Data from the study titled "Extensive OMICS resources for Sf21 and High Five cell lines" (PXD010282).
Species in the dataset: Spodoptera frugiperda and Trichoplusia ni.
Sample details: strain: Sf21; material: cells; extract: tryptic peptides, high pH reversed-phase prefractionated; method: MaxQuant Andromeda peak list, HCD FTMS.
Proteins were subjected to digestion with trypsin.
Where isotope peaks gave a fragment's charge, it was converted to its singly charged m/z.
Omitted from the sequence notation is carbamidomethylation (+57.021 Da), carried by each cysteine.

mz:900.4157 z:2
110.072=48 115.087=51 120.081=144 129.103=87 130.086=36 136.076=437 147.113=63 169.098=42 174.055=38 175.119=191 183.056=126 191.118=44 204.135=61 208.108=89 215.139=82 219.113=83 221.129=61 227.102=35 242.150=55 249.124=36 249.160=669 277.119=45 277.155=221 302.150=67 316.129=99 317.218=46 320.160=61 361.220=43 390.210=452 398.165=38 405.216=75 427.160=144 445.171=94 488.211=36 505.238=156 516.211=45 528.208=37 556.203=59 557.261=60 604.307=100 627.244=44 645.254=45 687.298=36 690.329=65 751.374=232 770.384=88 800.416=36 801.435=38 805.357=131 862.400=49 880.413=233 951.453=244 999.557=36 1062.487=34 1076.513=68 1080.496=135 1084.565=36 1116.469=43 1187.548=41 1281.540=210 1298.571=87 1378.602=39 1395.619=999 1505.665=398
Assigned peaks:
y11 1395.619
a2 249.160
y3 390.210
imm. Y 136.076
y12-H2O 1505.665
y8 951.453
y7 880.413
y6 751.374
b2 277.155
y10-NH3 1281.540
y1 175.119
y4 505.238
imm. F 120.081
int PW[+31.9898]E-H2O 427.160
y9 1080.496
y5 604.307
int PW[+31.9898] 316.129
int PW[+31.9898]E 445.171
y10 1298.571
b3 405.216
int IQ 242.150
y7-H2O 862.400
int PW[+31.9898]EAE 645.254
int PW[+31.9898]EA 516.211
int EF 277.119
y11-NH3 1378.602
int EF-CO 249.124
y4-NH3 488.211
y9-H2O 1062.487
Top candidate: YIQPW[+31.9898]EAEFVDSQR (prob. 90%)
Modified residues: dioxidation on W5 | Calculated monoisotopic mass: 1798.8162 Da | Error: +0.3 ppm | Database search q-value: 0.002 | Precursor neutral mass: 1798.817 Da